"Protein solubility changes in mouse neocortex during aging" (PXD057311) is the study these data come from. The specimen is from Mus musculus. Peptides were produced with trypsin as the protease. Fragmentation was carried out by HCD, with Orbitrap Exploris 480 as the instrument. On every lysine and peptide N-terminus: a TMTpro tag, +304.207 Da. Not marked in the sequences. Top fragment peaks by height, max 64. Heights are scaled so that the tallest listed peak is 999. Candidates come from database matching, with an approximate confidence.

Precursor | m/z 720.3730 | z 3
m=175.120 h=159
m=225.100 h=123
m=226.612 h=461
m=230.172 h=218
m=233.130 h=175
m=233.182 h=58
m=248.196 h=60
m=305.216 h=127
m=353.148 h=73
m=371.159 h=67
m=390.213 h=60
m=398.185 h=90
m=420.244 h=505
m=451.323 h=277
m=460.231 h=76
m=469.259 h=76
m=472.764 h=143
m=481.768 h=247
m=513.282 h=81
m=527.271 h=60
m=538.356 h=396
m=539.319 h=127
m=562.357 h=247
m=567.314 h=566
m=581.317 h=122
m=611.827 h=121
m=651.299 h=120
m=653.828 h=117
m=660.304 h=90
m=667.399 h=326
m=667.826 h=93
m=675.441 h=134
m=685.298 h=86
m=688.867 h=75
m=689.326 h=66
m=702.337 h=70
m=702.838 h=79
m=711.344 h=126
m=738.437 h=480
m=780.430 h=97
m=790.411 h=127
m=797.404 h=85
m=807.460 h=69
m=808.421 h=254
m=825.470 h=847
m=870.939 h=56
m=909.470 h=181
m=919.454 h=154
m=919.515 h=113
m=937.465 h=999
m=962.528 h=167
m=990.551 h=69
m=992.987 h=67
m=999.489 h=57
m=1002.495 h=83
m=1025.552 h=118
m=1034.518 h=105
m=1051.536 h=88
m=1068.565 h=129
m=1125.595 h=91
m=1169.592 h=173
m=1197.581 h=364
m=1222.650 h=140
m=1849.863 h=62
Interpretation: DFPGSEPYHSAESK
Confidence: 99%
Modifications: only the fixed ones; Matched intensity: 69%; Source protein: Septin-4 (Septin4, P28661); Residues the ladder does not order: P3-S5
Fragment assignments:
| m/z | ion |
|---|---|
| 937.465 | b6 |
| 825.470 | y5 |
| 567.314 | b2 |
| 420.244 | b1 |
| 738.437 | y4 |
| 538.356 | y2 |
| 1197.581 | b8 |
| 667.399 | y3 |
| 451.323 | y1 |
| 808.421 | b5 |
| 481.768 | y6++ |
| 909.470 | a6 |
| 1169.592 | a8 |
| 962.528 | y6 |
| 919.454 | b6-H2O |
| 472.764 | y6-H2O++ |
| 1222.650 | y8 |
| 305.216 | intact tag |
| 790.411 | b5-H2O |
| 539.319 | a2 |
| 711.344 | b10++ |
| 225.100 | int(HS) |
| 611.827 | y8++ |
| 1034.518 | b7 |
| 780.430 | a5 |
| 667.826 | b9++ |
| 1125.595 | y7 |
| 398.185 | int(PYH) |
| 685.298 | int(PYHSAE) |
| 702.838 | b10-H2O++ 13C |
| 702.337 | b10-H2O++ |
| 807.460 | y5-H2O |
| 371.159 | int(PGSE) |